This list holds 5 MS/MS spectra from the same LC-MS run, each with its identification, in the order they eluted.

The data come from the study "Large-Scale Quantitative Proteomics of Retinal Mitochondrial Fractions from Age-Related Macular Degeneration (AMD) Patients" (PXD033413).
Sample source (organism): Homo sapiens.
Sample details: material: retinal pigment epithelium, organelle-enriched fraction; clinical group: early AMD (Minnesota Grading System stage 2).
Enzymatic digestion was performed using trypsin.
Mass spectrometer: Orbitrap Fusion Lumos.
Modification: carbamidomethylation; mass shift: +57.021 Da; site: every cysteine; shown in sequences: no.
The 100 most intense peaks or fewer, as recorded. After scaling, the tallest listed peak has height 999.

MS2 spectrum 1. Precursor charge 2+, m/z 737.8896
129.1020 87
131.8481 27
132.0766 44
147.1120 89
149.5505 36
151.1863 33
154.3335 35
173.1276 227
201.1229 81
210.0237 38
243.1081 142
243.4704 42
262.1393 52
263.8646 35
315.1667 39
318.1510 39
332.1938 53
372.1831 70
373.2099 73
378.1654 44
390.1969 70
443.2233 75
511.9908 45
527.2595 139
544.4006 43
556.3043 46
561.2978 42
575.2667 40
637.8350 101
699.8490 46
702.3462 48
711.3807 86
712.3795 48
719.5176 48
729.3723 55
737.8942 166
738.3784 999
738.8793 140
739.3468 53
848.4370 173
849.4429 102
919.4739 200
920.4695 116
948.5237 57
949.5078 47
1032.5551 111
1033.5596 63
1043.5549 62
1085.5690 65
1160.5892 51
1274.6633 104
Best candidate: TVNQLAHALHQDK (prob. 0.99)
Fragment matches: 129.10 y1-H2O, 147.11 y1, 173.13 a2, 201.12 b2, 243.11 int NQ, 262.14 y2, 315.17 b3, 372.18 y3-H2O, 390.20 y3, 443.22 b4, 527.26 y4, 556.30 b5, 637.84 y11²⁺, 711.38 y6, 712.38 y6 M+1, 729.37 parent-NH3²⁺, 737.89 parent²⁺, 848.44 y7, 849.44 y7 M+1, 919.47 y8, 920.47 y8 M+1, 948.52 b9, 1032.56 y9, 1033.56 y9 M+1, 1085.57 b10, 1274.66 y11

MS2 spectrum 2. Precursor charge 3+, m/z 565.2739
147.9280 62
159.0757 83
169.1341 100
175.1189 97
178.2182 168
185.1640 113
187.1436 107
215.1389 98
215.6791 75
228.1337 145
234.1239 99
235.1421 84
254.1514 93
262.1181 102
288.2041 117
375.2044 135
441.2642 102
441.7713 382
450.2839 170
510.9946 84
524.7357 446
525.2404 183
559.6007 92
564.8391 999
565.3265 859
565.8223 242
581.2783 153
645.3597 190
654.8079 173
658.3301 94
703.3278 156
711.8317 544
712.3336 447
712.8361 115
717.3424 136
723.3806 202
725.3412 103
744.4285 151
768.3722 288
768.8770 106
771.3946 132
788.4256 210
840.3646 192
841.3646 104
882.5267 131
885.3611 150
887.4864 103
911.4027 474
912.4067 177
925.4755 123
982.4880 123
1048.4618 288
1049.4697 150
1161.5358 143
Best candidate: GTINFLHADCDKFR (prob. 0.99)
Fragment matches: 159.08 b2, 175.12 y1, 187.14 int TI-CO, 215.14 int TI, 228.13 int IN, 234.12 int NF-CO, 254.15 b3-H2O, 262.12 int NF, 375.20 int INF, 450.28 y3, 524.74 y8²⁺, 525.24 y8²⁺ M+1, 559.60 parent-NH3³⁺, 581.28 y9²⁺, 654.81 y10²⁺, 703.33 y11-NH3²⁺, 711.83 y11²⁺, 712.33 y11²⁺ M+1, 712.84 y11²⁺ M+2, 725.34 y5, 768.37 y12²⁺, 768.88 y12²⁺ M+1, 840.36 y6, 841.36 y6 M+1, 911.40 y7, 912.41 y7 M+1, 1048.46 y8, 1049.47 y8 M+1, 1161.54 y9

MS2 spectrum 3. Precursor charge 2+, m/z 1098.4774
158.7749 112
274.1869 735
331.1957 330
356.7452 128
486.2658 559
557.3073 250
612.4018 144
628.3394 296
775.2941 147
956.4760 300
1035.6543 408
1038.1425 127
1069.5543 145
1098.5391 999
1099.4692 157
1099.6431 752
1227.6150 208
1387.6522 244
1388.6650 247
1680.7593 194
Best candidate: DQSGEYECSALNDVAAPDVR (prob. 0.90)
Fragment matches: 274.19 y2, 486.27 y4, 557.31 y5, 628.34 y6, 956.48 y9, 1069.55 y10, 1227.62 y12, 1387.65 y13, 1388.67 y13 M+1

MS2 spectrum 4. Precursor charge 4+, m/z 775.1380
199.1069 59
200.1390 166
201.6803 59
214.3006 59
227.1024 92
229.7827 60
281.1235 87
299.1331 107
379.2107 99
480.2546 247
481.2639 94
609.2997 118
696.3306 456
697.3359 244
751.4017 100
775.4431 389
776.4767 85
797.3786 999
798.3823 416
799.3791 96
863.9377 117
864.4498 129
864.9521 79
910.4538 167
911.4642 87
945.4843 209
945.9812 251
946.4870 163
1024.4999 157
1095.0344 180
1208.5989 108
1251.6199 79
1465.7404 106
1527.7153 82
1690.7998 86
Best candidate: AKPEPDILEEEKIYAYPSNITSETGFR (prob. 0.90)
Fragment matches: 199.11 int PE-CO, 200.14 b2, 227.10 int PE, 281.12 int PSN-H2O, 299.13 int PSN, 379.21 y3, 480.25 y4, 609.30 y5, 696.33 y6, 697.34 int PDILEE, 751.40 b7, 797.38 y7, 798.38 y7 M+1, 799.38 y7 M+2, 863.94 b15²⁺, 910.45 y8, 911.46 y8 M+1, 945.48 b16²⁺, 945.98 b16²⁺ M+1, 946.49 b16²⁺ M+2, 1024.50 y9, 1208.60 y11, 1251.62 b11

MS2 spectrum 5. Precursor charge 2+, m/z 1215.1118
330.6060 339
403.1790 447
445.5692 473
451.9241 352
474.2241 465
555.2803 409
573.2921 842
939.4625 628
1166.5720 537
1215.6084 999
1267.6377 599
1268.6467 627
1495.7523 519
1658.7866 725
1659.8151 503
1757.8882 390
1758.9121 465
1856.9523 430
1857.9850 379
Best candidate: DSTVAVVVYDITNLNSFQQTSK (prob. 0.90)
Fragment matches: 403.18 b4, 474.22 b5, 555.28 b6-H2O, 573.29 b6, 939.46 y8, 1166.57 y10, 1267.64 y11, 1268.65 y11 M+1, 1495.75 y13, 1757.89 y15, 1856.95 y16